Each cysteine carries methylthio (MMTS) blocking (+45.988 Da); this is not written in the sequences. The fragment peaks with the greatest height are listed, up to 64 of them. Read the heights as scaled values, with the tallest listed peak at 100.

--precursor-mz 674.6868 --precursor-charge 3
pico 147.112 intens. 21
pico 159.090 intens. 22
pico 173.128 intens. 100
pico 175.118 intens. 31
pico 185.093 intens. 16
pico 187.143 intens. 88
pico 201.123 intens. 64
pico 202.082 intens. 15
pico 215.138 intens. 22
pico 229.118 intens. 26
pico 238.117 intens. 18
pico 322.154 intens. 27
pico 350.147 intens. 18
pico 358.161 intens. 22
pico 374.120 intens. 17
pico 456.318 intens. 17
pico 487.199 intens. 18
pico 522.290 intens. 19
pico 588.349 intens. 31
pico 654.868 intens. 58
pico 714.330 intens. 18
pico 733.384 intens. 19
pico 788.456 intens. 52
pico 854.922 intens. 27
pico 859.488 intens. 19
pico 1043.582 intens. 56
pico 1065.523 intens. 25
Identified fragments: 187.143 (internal TL-CO) | 201.123 (a2) | 654.868 (y13^2) | 1043.582 (y10) | 788.456 (y7) | 175.118 (y1) | 588.349 (y5) | 229.118 (b2) | 215.138 (internal TL) | 358.161 (b3) | 859.488 (y8) | 522.290 (y10^2) | 487.199 (b4) | 714.330 (b6) | 374.120 (internal DEE) | 185.093 (internal PS)
Rank 1: LDEEVQPPAPSALSQATLR
Posterior probability: 0.99
Other candidates: nothing close
Mass error: -2.2 ppm
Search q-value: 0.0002
Measured neutral mass: 2021.039 Da

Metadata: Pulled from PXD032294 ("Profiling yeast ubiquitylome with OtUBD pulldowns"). Sample source (organism): Saccharomyces cerevisiae. Sample details: material: whole cell lysate, affinity pulldown eluate; medium: YPD; time: mid-exponential phase. Protease for the digest: trypsin. Instrument: Q Exactive.